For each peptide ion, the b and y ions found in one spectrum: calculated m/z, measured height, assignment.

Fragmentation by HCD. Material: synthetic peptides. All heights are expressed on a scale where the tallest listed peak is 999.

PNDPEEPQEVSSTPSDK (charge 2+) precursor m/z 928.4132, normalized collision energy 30
147.113 44 y1
212.103 302 b2
262.140 60 y2
327.130 999 b3
349.172 57 y3
424.183 59 b4
446.225 777 y4
547.272 119 y5
553.225 154 b5
634.304 120 y6
682.268 545 b6
721.336 375 y7
765.352 157 y14²⁺
820.405 130 y8
949.447 98 y9
1036.422 64 b9
1077.506 48 y10
1135.490 44 b10
1174.559 922 y11
1303.601 170 y12
1432.644 48 y13
1529.697 352 y14

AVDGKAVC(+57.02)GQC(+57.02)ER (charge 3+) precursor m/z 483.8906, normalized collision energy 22
171.113 124 b2
175.119 3 y1
232.600 1 y3²⁺
286.140 11 b3
296.629 2 y4²⁺
304.162 3 y2
321.184 1 b7²⁺
325.140 3 y5²⁺
401.200 4 b8²⁺
405.155 15 y6²⁺
429.711 1 b9²⁺
454.689 1 y7²⁺
464.192 17 y3
471.256 14 b5
490.208 1 y8²⁺
493.740 1 b10²⁺
542.293 3 b6
554.255 7 y9²⁺
573.755 1 b11²⁺
582.766 82 y10²⁺
592.251 7 y4
640.280 999 y11²⁺
649.272 32 y5
689.814 41 y12²⁺
801.392 2 b8
809.303 19 y6
858.414 1 b9
908.371 9 y7
979.408 12 y8

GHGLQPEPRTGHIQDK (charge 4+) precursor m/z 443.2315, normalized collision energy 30
147.113 152 y1
195.088 558 b2
247.130 37 b5²⁺
252.109 158 b3
262.140 153 y2
295.656 30 b6²⁺
351.193 424 y9³⁺
365.193 183 b4
390.198 128 y3
423.215 55 b12³⁺
426.558 170 y11³⁺
477.759 31 y8²⁺
493.252 361 b5
503.282 170 y4
526.286 982 y9²⁺
565.789 92 b11²⁺
590.807 68 y10²⁺
634.318 44 b12²⁺
639.333 999 y11²⁺
640.341 177 y5
719.347 63 b7

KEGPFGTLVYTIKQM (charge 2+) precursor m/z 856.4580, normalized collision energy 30
150.058 92 y1
258.145 78 b2
278.117 565 y2
315.166 83 b3
406.212 999 y3
519.296 168 y4
559.287 106 b5
597.314 124 b11²⁺
620.344 135 y5
653.856 37 b12²⁺
717.357 137 b7
717.903 73 b13²⁺
781.932 723 b14²⁺
783.407 246 y6
792.411 36 y14²⁺
830.441 262 b8
882.475 75 y7
929.509 504 b9
995.559 60 y8
1092.572 289 b10
1153.629 45 y10
1193.620 343 b11
1306.704 466 b12
1434.799 145 b13

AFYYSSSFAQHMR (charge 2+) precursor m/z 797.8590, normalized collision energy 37
175.119 382 y1
219.113 685 b2
382.176 162 b3
443.218 145 y3
571.277 136 y4
642.314 463 y5
876.414 435 y7
963.447 570 y8
1050.479 999 y9
1213.542 565 y10
1376.605 154 y11

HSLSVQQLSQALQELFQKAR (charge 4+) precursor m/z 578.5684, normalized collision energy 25
217.131 16 y5³⁺
225.098 19 b2
325.193 18 y5²⁺
326.674 231 b6²⁺
390.704 182 b7²⁺
425.214 115 b4
446.256 17 y7²⁺
447.246 119 b8²⁺
473.597 25 y12³⁺
490.762 44 b9²⁺
510.285 48 y8²⁺
511.291 31 y13³⁺
524.283 234 b5
553.977 27 y14³⁺
566.827 144 y9²⁺
590.309 24 b11²⁺
596.664 29 y15³⁺
602.346 251 y10²⁺
649.378 19 y5
652.341 135 b6
666.375 222 y11²⁺
709.891 999 y12²⁺
710.881 263 b13²⁺
766.433 477 y13²⁺
780.400 281 b7
830.462 310 y14²⁺
831.944 28 b15²⁺
893.484 29 b8
894.492 22 y15²⁺